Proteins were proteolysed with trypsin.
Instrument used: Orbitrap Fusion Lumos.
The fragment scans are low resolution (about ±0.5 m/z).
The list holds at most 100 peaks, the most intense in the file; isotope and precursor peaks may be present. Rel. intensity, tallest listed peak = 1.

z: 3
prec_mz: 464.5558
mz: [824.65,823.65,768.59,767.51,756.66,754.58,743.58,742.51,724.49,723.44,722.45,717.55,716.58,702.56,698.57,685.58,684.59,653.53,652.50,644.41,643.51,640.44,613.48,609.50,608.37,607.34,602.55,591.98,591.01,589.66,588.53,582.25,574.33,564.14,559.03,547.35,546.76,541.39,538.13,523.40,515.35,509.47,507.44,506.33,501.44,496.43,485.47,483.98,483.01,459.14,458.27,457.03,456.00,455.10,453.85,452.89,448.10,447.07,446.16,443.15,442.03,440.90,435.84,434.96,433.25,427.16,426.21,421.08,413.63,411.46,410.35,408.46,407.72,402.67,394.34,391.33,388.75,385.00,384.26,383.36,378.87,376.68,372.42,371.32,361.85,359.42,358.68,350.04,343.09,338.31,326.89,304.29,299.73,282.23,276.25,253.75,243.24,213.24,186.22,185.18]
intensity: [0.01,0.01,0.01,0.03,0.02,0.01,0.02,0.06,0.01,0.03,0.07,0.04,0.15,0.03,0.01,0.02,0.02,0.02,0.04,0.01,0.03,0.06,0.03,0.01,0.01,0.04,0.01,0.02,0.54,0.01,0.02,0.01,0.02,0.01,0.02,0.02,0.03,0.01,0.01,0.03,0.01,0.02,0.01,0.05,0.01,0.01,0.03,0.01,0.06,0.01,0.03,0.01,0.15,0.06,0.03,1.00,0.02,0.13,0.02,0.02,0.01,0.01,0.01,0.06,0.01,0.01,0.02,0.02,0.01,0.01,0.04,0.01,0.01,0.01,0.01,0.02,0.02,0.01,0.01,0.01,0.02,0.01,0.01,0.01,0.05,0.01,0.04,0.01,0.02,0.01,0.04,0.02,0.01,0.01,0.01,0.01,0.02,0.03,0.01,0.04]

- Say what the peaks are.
  - y6, 722.45
- y8^2, 483.01
- y4, 506.33
- y6^2, 361.85
- b4-H2O, 410.35
- b6-H2O, 652.50
- y5, 607.34
- b5-H2O, 523.40
- b7-H2O, 767.51
- y6 iso1, 723.44
- b6-H2O iso1, 653.53
- b4-H2O iso1, 411.46
- y5 iso1, 608.37
- b7-H2O iso1, 768.59
- y4 iso1, 507.44

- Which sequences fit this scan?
  EGLKLEDTDDEK [almost certain]

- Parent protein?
  Histidine kinase/HSP90-like ATPase domain-containing protein (SELMODRAFT_271009, D8RPR8), residues 523 to 534 (shared; other genes: 3).

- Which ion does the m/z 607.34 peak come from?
  The peak at m/z 607.34 is the ion y5, which here means the last 5 residues (TDDEK), charge 1+.

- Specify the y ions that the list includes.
  y4, y5, y6 and y8.